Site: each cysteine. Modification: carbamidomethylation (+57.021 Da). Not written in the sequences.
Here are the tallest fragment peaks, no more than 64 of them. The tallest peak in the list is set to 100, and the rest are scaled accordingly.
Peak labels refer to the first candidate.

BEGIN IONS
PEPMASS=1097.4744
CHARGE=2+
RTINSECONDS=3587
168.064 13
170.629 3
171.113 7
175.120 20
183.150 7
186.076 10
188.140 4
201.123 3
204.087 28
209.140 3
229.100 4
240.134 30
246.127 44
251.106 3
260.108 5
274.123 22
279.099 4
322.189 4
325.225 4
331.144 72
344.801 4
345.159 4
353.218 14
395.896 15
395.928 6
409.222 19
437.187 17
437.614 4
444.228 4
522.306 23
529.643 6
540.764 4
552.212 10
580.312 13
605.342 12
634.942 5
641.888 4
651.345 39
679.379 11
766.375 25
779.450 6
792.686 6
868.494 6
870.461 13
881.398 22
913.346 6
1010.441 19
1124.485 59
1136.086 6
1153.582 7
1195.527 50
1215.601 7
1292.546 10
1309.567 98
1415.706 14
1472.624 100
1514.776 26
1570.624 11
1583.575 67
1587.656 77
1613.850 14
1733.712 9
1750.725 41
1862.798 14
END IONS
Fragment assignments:
175.120 → y1 +R
322.189 → y2 +F
409.222 → y3 +S
522.306 → y4 +L
651.345 → y5 +E
766.375 → y6 +D
881.398 → y7 +D
1010.441 → y8 +E
1124.485 → y9 +N
1195.527 → y10 +A
1309.567 → y11 +N
1472.624 → y12 +Y
1587.656 → y13 +D
1750.725 → y14 +Y
171.113 → b2 +AV
331.144 → b3 +C
444.228 → b4 +L
1292.546 → y11-NH3
1570.624 → y13-NH3
1733.712 → y14-NH3
201.123 → int LS
246.127 → int CL-CO
260.108 → int VC
274.123 → int CL
279.099 → int YD
437.187 → int CLY
552.212 → int CLYD
Top hit: AVCLYDYNANEDDELSFR
Posterior probability: 0.99
Other candidates: none close
PTMs: only the fixed ones
Molecular formula: C94H136N24O35S
Theoretical neutral mass: 2192.9321 Da
Explained intensity: 67%
Backbone bonds with an ion: 16 of 17
Protein: Drebrin-like protein (A0A5K4F1H5)

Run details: The biological source of the sample is Schistosoma mansoni. Recorded for this sample: material: esophageal fragment; time: adult, 45 days after mouse infection. Peptides were produced with trypsin as the protease.